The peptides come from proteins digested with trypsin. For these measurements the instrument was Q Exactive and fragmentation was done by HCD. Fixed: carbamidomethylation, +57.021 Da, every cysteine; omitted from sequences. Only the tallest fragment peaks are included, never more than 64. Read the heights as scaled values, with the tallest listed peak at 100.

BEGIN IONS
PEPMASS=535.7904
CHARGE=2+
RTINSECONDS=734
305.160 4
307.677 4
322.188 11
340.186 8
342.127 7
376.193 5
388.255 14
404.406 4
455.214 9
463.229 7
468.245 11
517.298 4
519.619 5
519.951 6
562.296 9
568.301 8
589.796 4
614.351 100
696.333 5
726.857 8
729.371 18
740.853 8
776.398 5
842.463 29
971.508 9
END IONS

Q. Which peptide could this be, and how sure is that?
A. LDIDPEIQK 0.99

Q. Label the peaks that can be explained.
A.
y5^2	307.677
internal-PEI	340.186
internal-DPE	342.127
y3	388.255
internal-IDPE	455.214
internal-PEIQ	468.245
y4	517.298
y5	614.351
y6	729.371
y7	842.463

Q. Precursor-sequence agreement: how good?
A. theoretical_mz=535.7900; error=+0.7 ppm.

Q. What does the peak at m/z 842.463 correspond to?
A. The peak at m/z 842.463 is assigned to y7, which represents the last 7 residues (IDPEIQK), charge 1+.